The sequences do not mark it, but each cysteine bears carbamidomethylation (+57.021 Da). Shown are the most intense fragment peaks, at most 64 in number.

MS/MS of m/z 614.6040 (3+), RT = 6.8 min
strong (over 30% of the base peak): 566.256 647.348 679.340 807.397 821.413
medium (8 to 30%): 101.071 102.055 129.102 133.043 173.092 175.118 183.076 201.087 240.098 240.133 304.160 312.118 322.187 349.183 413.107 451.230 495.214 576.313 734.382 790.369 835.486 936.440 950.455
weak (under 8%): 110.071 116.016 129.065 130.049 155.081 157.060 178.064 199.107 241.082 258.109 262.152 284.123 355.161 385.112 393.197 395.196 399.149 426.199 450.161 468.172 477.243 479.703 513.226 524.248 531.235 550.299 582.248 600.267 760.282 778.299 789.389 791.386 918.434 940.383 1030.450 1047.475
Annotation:
* 101.07 = Q immonium
* 102.06 = a1
* 133.04 = C(cam) immonium
* 175.12 = y1
* 240.10 = int(QE-H2O)
* 240.13 = b2-H2O
* 258.11 = int(QE)
* 322.19 = y2
* 355.16 = b3-H2O
* 395.20 = y6-H2O++
* 426.20 = b4-H2O
* 451.23 = y3
* 513.23 = b5-H2O
* 531.24 = b5
* 566.26 = y4
* 679.34 = y5
* 778.30 = b7
* 789.39 = y6-H2O
* 790.37 = y6-NH3
* 807.40 = y6
* 918.43 = y7-H2O
* 936.44 = y7
* 1047.48 = y8-NH3
ID: EKDASSCQEQLDEFR
Confidence: 0.99
PTMs: only the fixed ones | Formula: C74H116N22O31S | Theoretical neutral mass: 1840.7898 Da | Precursor error: +0.2 ppm | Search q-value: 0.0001 | Precursor neutral mass: 1840.790 Da

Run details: Protein digestion was performed with trypsin. Data were collected on Orbitrap Fusion Lumos.